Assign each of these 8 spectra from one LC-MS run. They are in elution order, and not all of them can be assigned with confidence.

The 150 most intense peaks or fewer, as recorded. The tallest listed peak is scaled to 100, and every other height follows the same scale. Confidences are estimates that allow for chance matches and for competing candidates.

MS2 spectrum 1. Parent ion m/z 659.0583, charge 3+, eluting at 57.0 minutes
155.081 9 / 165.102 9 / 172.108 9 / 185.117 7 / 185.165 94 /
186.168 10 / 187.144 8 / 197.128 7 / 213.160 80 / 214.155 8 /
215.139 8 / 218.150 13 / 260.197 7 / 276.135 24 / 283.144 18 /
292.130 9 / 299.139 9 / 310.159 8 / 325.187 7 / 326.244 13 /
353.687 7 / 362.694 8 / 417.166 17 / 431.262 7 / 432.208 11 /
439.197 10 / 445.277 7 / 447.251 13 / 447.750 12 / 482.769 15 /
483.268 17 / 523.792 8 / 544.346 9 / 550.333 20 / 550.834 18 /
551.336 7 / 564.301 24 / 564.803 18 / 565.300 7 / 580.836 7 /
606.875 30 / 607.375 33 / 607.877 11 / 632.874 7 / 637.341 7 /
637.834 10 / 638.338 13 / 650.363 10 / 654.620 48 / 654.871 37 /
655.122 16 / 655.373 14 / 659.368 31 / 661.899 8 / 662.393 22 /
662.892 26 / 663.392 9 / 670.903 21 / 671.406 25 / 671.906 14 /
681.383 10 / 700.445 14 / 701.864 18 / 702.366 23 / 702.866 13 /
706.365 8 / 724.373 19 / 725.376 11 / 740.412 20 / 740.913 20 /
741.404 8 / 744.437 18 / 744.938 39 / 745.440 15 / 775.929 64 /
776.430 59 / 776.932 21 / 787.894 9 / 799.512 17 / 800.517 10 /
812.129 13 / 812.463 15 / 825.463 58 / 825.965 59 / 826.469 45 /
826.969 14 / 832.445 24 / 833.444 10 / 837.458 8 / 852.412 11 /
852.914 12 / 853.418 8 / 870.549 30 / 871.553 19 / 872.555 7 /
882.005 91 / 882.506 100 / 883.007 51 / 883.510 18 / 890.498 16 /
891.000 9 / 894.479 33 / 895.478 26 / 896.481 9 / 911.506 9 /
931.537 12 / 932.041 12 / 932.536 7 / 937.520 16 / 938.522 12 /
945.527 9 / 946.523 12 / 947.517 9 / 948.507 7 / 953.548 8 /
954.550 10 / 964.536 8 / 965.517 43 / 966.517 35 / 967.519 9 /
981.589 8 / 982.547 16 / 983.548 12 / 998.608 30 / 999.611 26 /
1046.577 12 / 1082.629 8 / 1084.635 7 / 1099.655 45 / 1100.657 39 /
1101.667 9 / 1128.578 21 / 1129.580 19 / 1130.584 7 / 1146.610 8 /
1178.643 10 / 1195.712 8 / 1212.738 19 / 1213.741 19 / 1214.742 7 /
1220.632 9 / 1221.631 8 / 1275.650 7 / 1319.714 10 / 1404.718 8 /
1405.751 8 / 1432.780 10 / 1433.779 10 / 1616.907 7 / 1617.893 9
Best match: IVIVASELYRLSSVNLAK [90%]
Formula: C90H155N23O26
Backbone bonds with an ion: 8 of 17
Residues the ladder does not order: S6-S13, N15-L16, A17-K18
Fragment ions: 218.150 [y(2)]; 445.277 [y(4)]; 544.346 [y(5)]; 740.412 [y(13)^2]; 775.929 [y(14)^2]; 825.463 [y(15)^2]; 882.005 [y(16)^2]; 931.537 [y(17)^2]; 213.160 [b(2)]; 326.244 [b(3)]; 185.165 [a(2)]; 186.168 [a(2) iso1]; 740.913 [y(13)^2 iso1]; 776.430 [y(14)^2 iso1]; 776.932 [y(14)^2 iso2]; 825.965 [y(15)^2 iso1]; 826.469 [y(15)^2 iso2]; 826.969 [y(15)^2 iso3]; 882.506 [y(16)^2 iso1]; 883.007 [y(16)^2 iso2]; 883.510 [y(16)^2 iso3]; 932.041 [y(17)^2 iso1]; 932.536 [y(17)^2 iso2]
Looks chimeric with: QAGLRQSLGAYFQLTQAVRLGNLK/4 at m/z 658.87, with 260.197 [y(2)]; 431.262 [y(4)]; 700.445 [y(6)]; 741.404 [b(7)]; 799.512 [y(7)]; 870.549 [y(8)]; 911.506 [b(9)]; 982.547 [b(10)]; 998.608 [y(9)]; 1099.655 [y(10)]; 1212.738 [y(11)]

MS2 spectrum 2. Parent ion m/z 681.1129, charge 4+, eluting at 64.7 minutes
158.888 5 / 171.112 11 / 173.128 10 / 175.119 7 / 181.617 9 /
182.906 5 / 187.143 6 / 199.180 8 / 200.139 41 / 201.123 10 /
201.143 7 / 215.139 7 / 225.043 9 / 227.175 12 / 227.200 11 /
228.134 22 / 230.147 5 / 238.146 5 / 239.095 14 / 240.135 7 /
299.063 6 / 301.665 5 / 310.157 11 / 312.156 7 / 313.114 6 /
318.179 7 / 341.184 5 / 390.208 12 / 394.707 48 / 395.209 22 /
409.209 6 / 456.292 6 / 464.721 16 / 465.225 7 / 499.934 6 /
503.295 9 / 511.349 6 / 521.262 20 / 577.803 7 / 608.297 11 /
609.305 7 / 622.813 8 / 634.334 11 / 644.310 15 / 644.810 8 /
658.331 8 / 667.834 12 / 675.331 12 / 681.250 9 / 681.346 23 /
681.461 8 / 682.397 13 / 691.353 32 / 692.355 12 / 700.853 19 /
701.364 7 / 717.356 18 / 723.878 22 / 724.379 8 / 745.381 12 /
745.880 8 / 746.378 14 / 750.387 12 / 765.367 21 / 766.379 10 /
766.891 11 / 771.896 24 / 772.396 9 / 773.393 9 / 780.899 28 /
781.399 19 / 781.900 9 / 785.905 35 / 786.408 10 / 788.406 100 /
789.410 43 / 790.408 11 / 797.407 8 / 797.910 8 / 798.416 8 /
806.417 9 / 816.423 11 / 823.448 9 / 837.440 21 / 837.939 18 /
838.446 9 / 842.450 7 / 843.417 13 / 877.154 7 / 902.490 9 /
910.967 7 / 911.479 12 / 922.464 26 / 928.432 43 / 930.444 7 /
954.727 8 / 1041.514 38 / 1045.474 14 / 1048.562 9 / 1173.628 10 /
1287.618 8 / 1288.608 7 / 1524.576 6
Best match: NIVAANIHSVTHMTALFLPGMISQR [90%]
Formula: C120H197N35O33S2
Backbone bonds with an ion: 11 of 24
Species: Drosophila melanogaster
Residues the ladder does not order: N1-I2, V3-T14, S23-Q24
Fragment ions: 175.119 [y(1)]; 390.208 [y(3)]; 503.295 [y(4)]; 634.334 [y(5)]; 691.353 [y(6)]; 788.406 [y(7)]; 394.707 [y(7)^2]; 1048.562 [y(9)]; 228.134 [b(2)]; 745.381 [b(14)^2]; 780.899 [b(15)^2]; 837.440 [b(16)^2]; 910.967 [b(17)^2]; 723.878 [y(13)-H2O^2]; 902.490 [b(9)-H2O]; 771.896 [b(15)-H2O^2]; 200.139 [a(2)]; 201.143 [a(2) iso1]; 395.209 [y(7)^2 iso1]; 692.355 [y(6) iso1]; 724.379 [y(13)-H2O^2 iso1]; 745.880 [b(14)^2 iso1]; 746.378 [b(14)^2 iso2]; 772.396 [b(15)-H2O^2 iso1]; 781.399 [b(15)^2 iso1]; 781.900 [b(15)^2 iso2]; 789.410 [y(7) iso1]; 790.408 [y(7) iso2]; 837.939 [b(16)^2 iso1]; 838.446 [b(16)^2 iso2]

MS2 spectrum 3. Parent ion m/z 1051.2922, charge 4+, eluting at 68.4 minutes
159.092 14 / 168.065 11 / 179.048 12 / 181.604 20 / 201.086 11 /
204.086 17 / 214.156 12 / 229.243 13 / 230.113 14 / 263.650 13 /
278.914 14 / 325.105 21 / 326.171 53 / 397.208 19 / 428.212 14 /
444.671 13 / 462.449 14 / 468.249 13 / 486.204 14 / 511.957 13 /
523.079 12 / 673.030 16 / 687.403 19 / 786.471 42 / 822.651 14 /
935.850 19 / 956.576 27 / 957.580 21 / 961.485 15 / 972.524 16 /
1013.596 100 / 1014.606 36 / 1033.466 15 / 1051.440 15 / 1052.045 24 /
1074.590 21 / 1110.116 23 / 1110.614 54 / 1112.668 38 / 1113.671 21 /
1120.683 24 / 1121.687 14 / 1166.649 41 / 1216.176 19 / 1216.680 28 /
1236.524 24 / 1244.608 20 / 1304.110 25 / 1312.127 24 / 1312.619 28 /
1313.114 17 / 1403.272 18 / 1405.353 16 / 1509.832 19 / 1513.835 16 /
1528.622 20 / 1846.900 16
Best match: ASSNAEVDEKLVLQFAKIC[+57.0215]SGNTC[+57.0215]PLDAAVGGIVAQEVLK [60%] or none of these [40%]
Fragment ions: 687.403 [y(6)]; 786.471 [y(7)]; 956.576 [y(9)]; 1013.596 [y(10)]; 1112.668 [y(11)]; 972.524 [b(18)^2]; 1312.127 [b(24)^2]; 326.171 [PLD internal]; 397.208 [PLDA internal]; 428.212 [VAQE internal]; 486.204 [C[+57.0215]PLD internal]; 957.580 [y(9) iso1]; 1014.606 [y(10) iso1]; 1113.671 [y(11) iso1]; 1312.619 [b(24)^2 iso1]; 1313.114 [b(24)^2 iso2]

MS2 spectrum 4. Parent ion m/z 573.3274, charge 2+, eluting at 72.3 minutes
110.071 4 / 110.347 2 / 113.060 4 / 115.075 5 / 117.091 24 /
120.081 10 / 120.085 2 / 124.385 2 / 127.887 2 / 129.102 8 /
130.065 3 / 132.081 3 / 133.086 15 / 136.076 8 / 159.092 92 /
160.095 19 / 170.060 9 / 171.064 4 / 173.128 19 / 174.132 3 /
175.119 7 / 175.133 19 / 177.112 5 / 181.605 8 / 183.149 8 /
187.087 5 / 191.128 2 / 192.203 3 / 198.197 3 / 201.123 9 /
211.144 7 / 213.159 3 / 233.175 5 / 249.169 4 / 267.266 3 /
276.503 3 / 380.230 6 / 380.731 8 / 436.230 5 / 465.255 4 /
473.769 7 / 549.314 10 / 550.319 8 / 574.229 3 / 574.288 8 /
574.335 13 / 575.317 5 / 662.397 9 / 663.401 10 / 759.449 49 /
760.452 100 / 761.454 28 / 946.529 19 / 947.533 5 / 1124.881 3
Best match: SLWPLLNFR [99%]
Formula: C56H84N14O12
Backbone bonds with an ion: 6 of 8
Species: Drosophila melanogaster
Residues the ladder does not order: S1-L2, N7-F8
Fragment ions: 175.119 [y(1)]; 436.230 [y(3)]; 549.314 [y(4)]; 662.397 [y(5)]; 759.449 [y(6)]; 380.230 [y(6)^2]; 201.123 [b(2)]; 173.128 [a(2)]; 183.149 [PL-CO internal]; 211.144 [PL internal]; 120.081 [imm(F)]; 159.092 [imm(W)]; 160.095 [imm(W) iso1]; 174.132 [a(2) iso1]; 550.319 [y(4) iso1]

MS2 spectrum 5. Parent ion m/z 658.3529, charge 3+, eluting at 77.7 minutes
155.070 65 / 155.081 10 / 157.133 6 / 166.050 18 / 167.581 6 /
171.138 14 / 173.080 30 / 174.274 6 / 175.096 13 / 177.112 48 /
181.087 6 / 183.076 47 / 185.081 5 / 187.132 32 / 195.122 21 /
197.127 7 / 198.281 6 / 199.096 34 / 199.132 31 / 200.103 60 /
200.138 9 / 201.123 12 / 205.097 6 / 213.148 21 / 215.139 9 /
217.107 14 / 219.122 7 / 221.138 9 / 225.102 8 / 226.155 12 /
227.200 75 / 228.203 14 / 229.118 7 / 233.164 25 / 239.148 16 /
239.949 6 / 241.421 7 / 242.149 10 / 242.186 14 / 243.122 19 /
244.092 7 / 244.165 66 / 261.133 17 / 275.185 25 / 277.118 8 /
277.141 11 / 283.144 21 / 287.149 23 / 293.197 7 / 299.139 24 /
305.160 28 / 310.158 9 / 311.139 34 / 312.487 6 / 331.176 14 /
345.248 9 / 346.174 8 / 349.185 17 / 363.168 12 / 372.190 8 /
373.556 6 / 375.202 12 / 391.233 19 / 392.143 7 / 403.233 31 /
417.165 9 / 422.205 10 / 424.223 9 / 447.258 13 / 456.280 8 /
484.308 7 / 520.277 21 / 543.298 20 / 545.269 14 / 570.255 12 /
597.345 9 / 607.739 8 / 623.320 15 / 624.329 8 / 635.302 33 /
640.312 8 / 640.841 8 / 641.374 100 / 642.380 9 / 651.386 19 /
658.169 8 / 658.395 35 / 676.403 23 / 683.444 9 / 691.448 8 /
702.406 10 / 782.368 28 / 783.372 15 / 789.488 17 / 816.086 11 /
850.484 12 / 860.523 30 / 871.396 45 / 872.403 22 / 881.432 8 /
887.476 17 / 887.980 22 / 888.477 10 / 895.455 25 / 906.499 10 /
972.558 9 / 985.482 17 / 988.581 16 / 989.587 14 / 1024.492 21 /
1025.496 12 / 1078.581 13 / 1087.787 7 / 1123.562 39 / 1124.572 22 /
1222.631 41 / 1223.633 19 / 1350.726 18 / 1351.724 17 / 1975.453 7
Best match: AQYFIKVVELFDEFPK [99%]
Formula: C97H141N19O25
Backbone bonds with an ion: 12 of 15
Species: Drosophila melanogaster
Residues the ladder does not order: A1-Q2, F4-I5, P15-K16
Fragment ions: 244.165 [y(2)]; 391.233 [y(3)]; 520.277 [y(4)]; 635.302 [y(5)]; 782.368 [y(6)]; 895.455 [y(7)]; 1024.492 [y(8)]; 1123.562 [y(9)]; 1222.631 [y(10)]; 1350.726 [y(11)]; 887.476 [y(14)^2]; 200.103 [b(2)]; 363.168 [b(3)]; 623.320 [b(5)]; 850.484 [b(7)]; 1078.581 [b(9)]; 226.155 [y(2)-H2O]; 183.076 [b(2)-NH3]; 392.143 [FDE internal]; 424.223 [YFI internal]; 456.280 [KVVE internal]; 624.329 [b(5) iso1]; 783.372 [y(6) iso1]; 887.980 [y(14)^2 iso1]; 888.477 [y(14)^2 iso2]; 1025.496 [y(8) iso1]; 1124.572 [y(9) iso1]; 1223.633 [y(10) iso1]; 1351.724 [y(11) iso1]

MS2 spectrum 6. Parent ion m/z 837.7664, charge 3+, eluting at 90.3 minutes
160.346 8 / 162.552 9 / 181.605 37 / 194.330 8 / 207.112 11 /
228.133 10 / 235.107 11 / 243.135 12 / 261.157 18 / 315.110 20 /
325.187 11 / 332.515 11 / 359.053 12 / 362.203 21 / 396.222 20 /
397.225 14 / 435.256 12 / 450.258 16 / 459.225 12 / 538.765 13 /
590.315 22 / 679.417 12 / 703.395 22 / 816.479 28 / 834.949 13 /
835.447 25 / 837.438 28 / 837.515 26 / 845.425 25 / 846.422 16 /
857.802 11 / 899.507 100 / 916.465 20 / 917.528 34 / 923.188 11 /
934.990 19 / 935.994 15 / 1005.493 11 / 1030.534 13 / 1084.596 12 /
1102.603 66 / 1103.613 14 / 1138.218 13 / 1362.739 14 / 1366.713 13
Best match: YAMLDVLNTGAM[+15.9949]IGQTLIDLTNK [45%] or YAM[+15.9949]LDVLNTGAMIGQTLIDLTNK [40%]
Fragment ions, assuming the first: 261.157 [y(2)]; 362.203 [y(3)]; 181.605 [y(3)^2]; 590.315 [y(5)]; 703.395 [y(6)]; 816.479 [y(7)]; 917.528 [y(8)]; 1102.603 [y(10)]; 1362.739 [y(12)]; 235.107 [b(2)]; 899.507 [y(8)-H2O]; 450.258 [y(8)-H2O^2]; 1084.596 [y(10)-H2O]; 207.112 [a(2)]; 228.133 [LN internal]; 459.225 [MLDV internal]; 1103.613 [y(10) iso1]

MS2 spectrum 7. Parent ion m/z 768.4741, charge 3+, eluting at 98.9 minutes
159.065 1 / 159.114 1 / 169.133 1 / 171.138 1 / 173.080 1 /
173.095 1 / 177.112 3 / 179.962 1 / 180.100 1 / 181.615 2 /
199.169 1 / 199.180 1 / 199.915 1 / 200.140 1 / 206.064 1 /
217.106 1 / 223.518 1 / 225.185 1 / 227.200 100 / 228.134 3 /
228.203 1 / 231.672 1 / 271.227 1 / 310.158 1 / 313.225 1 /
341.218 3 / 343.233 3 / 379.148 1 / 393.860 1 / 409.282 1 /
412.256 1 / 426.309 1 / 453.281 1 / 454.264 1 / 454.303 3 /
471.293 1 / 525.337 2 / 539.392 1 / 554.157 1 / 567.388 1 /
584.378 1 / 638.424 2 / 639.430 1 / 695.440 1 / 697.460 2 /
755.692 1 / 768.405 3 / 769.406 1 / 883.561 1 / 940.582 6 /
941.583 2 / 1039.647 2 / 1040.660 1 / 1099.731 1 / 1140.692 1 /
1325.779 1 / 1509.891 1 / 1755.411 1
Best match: GAVLLLAGVALNATVGSVLLQPVK [99%]
Formula: C106H187N27O29
Backbone bonds with an ion: 16 of 23
Species: Drosophila melanogaster
Residues the ladder does not order: G1-V3, A10-L11, N12-A13, S17-V18, P22-K24
Fragment ions: 343.233 [y(3)]; 471.293 [y(4)]; 584.378 [y(5)]; 697.460 [y(6)]; 883.561 [y(8)]; 940.582 [y(9)]; 1039.647 [y(10)]; 1140.692 [y(11)]; 1325.779 [y(13)]; 1509.891 [y(15)]; 228.134 [b(3)]; 341.218 [b(4)]; 454.303 [b(5)]; 567.388 [b(6)]; 638.424 [b(7)]; 695.440 [b(8)]; 453.281 [y(4)-H2O]; 454.264 [y(4)-NH3]; 200.140 [a(3)]; 313.225 [a(4)]; 426.309 [a(5)]; 539.392 [a(6)]; 639.430 [b(7) iso1]; 941.583 [y(9) iso1]; 1040.660 [y(10) iso1]

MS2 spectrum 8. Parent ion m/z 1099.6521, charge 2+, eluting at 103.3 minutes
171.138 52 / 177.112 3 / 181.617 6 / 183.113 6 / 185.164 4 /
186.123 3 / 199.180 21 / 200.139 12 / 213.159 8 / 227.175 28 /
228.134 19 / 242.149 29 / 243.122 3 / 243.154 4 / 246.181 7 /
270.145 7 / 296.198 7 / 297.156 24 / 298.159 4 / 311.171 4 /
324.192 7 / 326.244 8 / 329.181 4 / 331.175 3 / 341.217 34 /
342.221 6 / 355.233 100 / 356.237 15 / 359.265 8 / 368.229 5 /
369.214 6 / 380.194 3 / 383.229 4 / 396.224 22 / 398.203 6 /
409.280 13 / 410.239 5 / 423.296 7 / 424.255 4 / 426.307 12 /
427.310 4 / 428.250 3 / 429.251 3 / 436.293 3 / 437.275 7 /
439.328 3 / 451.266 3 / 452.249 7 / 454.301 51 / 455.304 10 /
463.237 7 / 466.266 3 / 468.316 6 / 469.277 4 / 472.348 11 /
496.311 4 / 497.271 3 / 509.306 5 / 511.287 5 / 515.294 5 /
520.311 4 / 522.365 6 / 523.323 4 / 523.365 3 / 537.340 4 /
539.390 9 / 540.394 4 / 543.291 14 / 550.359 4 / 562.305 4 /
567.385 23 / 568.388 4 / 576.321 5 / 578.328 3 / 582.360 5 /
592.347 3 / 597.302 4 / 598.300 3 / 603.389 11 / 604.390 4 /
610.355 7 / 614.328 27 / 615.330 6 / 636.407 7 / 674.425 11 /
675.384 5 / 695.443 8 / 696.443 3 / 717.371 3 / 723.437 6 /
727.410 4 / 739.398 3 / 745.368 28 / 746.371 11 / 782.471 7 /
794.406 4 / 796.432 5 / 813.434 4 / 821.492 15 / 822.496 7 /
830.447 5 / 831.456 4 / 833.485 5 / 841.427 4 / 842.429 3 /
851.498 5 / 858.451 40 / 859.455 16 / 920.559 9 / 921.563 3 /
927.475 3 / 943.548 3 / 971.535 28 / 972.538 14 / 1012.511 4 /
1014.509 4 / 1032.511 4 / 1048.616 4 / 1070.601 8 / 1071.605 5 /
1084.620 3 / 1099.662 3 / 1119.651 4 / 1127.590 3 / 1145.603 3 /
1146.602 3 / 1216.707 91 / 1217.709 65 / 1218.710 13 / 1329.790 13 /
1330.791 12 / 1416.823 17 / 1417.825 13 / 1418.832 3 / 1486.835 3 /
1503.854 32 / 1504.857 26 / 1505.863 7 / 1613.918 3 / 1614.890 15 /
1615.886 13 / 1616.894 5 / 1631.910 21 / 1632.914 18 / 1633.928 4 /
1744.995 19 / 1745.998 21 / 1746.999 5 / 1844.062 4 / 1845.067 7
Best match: LLQVLQSSLPAQVFAMLIVK [99%]
Formula: C103H176N24O26S
Backbone bonds with an ion: 17 of 19
Species: Drosophila melanogaster
Residues the ladder does not order: V19-K20
Fragment ions: 246.181 [y(2)]; 359.265 [y(3)]; 472.348 [y(4)]; 603.389 [y(5)]; 674.425 [y(6)]; 821.492 [y(7)]; 920.559 [y(8)]; 1048.616 [y(9)]; 1119.651 [y(10)]; 1216.707 [y(11)]; 1329.790 [y(12)]; 1416.823 [y(13)]; 1503.854 [y(14)]; 1631.910 [y(15)]; 1744.995 [y(16)]; 1844.062 [y(17)]; 227.175 [b(2)]; 355.233 [b(3)]; 454.301 [b(4)]; 567.385 [b(5)]; 695.443 [b(6)]; 782.471 [b(7)]; 1486.835 [y(14)-NH3]; 1613.918 [y(15)-H2O]; 1614.890 [y(15)-NH3]; 436.293 [b(4)-H2O]; 437.275 [b(4)-NH3]; 550.359 [b(5)-NH3]; 851.498 [b(8)-H2O]; 199.180 [a(2)]; 426.307 [a(4)]; 539.390 [a(5)]; 185.164 [VL-CO internal]; 200.139 [QV-CO internal]; 213.159 [VL internal]; 228.134 [QV internal]; 242.149 [LQ internal]; 297.156 [PAQ internal]; 311.171 [LQS-H2O internal]; 326.244 [LIV internal]; 329.181 [LQS internal]; 341.217 [LQV internal]; 369.214 [SLPA internal]; 396.224 [PAQV internal]; 410.239 [LPAQ internal]; 428.250 [VLQS internal]; 429.251 [AMLI internal]; 463.237 [FAML internal]; 469.277 [QVLQ internal]; 543.291 [PAQVF internal]; 614.328 [PAQVFA internal]; 243.154 [LQ internal iso1]; 298.159 [PAQ internal iso1]; 342.221 [LQV internal iso1]; 356.237 [b(3) iso1]; 427.310 [a(4) iso1]; 455.304 [b(4) iso1]; 540.394 [a(5) iso1]; 568.388 [b(5) iso1]; 604.390 [y(5) iso1]; 615.330 [PAQVFA internal iso1]; 696.443 [b(6) iso1]; 822.496 [y(7) iso1]; 921.563 [y(8) iso1]; 1217.709 [y(11) iso1]; 1218.710 [y(11) iso2]; 1330.791 [y(12) iso1]; 1417.825 [y(13) iso1]; 1418.832 [y(13) iso2]; 1504.857 [y(14) iso1]; 1505.863 [y(14) iso2]; 1615.886 [y(15)-NH3 iso1]; 1616.894 [y(15)-NH3 iso2]; 1632.914 [y(15) iso1]; 1633.928 [y(15) iso2]; 1745.998 [y(16) iso1]; 1746.999 [y(16) iso2]; 1845.067 [y(17) iso1]

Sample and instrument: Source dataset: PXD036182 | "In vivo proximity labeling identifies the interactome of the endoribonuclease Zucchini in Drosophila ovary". This sample is of Drosophila melanogaster origin. TurboID proximity labeling in Drosophila ovaries was used to map the proximal proteome of the piRNA biogenesis endoribonuclease Zucchini (Zuc). Biotinylated peptides from ovaries expressing Zuc-TurboID were compared with a control TurboID construct, here a nuclear export signal (NES) TurboID. Sample details: material: ovary; extract: streptavidin-enriched biotinylated peptides. Protease used: trypsin. MS/MS on Orbitrap Eclipse, fragmentation by HCD.